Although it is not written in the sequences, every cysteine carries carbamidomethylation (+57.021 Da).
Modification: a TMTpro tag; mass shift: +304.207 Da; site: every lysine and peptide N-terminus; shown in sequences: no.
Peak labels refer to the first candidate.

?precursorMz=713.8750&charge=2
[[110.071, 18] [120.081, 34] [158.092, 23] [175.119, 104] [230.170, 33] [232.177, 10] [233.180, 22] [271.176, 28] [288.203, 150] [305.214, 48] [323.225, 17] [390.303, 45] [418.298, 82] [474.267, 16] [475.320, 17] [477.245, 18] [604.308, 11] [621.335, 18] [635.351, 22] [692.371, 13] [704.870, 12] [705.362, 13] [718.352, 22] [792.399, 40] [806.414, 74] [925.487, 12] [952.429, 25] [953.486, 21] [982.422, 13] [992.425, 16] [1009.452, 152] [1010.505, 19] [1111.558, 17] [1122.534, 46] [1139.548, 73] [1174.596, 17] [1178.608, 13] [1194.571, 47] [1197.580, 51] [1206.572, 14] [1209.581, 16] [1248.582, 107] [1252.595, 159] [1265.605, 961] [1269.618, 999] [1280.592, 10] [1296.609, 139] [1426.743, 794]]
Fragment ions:
| m/z | ion |
|---|---|
| 120.081 | Imm-F |
| 158.092 | y1-NH3 |
| 175.119 | y1 |
| 271.176 | y2-NH3 |
| 288.203 | y2 |
| 305.214 | whole tag |
| 390.303 | a1 |
| 418.298 | b1 |
| 474.267 | y4 |
| 475.320 | b2 |
| 604.308 | y5-NH3 |
| 621.335 | y5 |
| 635.351 | b3 |
| 692.371 | b4 |
| 704.870 | prec-H2O²⁺ |
| 705.362 | prec-NH3²⁺ |
| 718.352 | y6-NH3 |
| 792.399 | y7 |
| 806.414 | b5 |
| 925.487 | a6 |
| 952.429 | y8 |
| 953.486 | b6 |
| 992.425 | y9-NH3 |
| 1009.452 | y9 |
| 1010.505 | b7 |
| 1111.558 | a8 |
| 1139.548 | b8 |
| 1426.743 | prec |
Possible identities: {"IGCGNFGELR": "99%"}
Modifications: only the fixed ones; Precursor error: -0.3 ppm; Intensity explained: 41%; Cleavages seen: 9 of 9; Residues the ladder does not order: none

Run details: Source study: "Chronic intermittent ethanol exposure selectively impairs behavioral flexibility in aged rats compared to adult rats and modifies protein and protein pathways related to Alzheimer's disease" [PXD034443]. The analysed material came from Rattus norvegicus. Sample conditions: material: hippocampus; time: aged (70 weeks old at start); tmt mix: ethanol gavage and water gavage rats; fraction: 4. Digested with trypsin. Measured on Q Exactive HF.